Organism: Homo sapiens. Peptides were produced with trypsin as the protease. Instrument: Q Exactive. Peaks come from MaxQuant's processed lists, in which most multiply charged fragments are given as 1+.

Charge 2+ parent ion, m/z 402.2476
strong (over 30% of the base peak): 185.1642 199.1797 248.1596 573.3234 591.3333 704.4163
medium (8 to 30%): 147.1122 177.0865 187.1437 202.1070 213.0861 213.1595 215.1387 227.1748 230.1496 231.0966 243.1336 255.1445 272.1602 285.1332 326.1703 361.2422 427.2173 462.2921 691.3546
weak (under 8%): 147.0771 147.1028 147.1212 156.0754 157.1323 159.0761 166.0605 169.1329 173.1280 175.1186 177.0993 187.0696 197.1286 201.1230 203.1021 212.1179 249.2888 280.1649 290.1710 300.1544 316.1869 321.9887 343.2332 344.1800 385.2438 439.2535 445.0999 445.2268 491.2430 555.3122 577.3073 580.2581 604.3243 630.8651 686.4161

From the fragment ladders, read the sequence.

The precursor appears at m/z 402.2476 with charge 2+; its neutral mass is 802.481 Da.

The y-ion series, read from the C-terminus, with a start of 19.018 (water plus a proton):
y1 147.1122: +128.0944 = K
y2 248.1596: +101.0474 = T
y3 361.2422: +113.0826 = L/I
y4 462.2921: +101.0499 = T
y5 591.3333: +129.0412 = E
y6 704.4163: +113.0830 = L/I
The last y ion falls 99.07 short of MH+, which corresponds to V

The matched sequence, VIETLTK, has a theoretical mass of 802.480 Da. The masses do not tell L from I, so that choice is not read from the ladders.

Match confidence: 99%
Annotation:
- y1, 147.11
- a2, 185.16
- int. TL-CO, 187.14
- int. TL-H2O, 197.13
- int. ET-CO, 203.10
- int. ET-H2O, 213.09
- b2, 213.16
- int. TL, 215.14
- y2-H2O, 230.15
- int. ET, 231.10
- int. IE, 243.13
- y2, 248.16
- int. TLT, 316.19
- int. IET-H2O, 326.17
- y3-H2O, 343.23
- int. IET, 344.18
- y3, 361.24
- int. ETLT, 445.23
- y4, 462.29
- y5-H2O, 573.32
- y5, 591.33
- y6, 704.42